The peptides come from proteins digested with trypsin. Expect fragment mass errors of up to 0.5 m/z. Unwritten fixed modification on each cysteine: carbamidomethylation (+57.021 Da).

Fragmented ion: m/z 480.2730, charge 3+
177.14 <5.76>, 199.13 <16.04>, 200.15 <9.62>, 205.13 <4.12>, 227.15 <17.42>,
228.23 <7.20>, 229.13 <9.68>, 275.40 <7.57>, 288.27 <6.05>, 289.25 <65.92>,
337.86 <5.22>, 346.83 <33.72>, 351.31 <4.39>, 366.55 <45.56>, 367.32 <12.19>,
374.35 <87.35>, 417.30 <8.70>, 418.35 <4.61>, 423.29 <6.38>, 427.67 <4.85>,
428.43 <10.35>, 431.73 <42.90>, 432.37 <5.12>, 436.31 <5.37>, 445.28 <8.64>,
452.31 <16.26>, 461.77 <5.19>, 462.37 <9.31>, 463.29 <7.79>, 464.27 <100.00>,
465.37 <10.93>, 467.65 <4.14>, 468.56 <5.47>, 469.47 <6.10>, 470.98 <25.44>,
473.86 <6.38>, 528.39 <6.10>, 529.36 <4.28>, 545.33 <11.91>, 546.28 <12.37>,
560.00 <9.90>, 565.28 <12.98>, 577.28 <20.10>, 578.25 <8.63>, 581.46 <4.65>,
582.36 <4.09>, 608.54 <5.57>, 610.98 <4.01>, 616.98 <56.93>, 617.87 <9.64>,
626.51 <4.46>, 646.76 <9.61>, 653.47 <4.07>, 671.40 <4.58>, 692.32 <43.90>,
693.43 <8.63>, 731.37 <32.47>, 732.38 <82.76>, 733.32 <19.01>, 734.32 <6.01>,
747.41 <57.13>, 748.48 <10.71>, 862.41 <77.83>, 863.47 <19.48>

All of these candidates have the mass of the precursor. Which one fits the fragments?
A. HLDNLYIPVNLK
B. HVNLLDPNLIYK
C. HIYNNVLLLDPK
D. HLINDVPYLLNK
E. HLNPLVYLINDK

Select B (HVNLLDPNLIYK). Matched fragment ions of the b and y series: 4 for A, 14 for B, 3 for C, 6 for D and 5 for E.

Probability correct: 99%
Fragment matches: b5^2 at 289.25; b6^2 at 346.83; y6^2 at 374.35; y3 at 423.29; y7^2 at 431.73; b8^2 at 452.31; b4 at 464.27; b4 M+1 at 465.37; b10^2 at 565.28; b5 at 577.28; b5 M+1 at 578.25; b11^2 at 646.76; b6 at 692.32; b6 M+1 at 693.43; y6 at 747.41; y6 M+1 at 748.48; y7 at 862.41; y7 M+1 at 863.47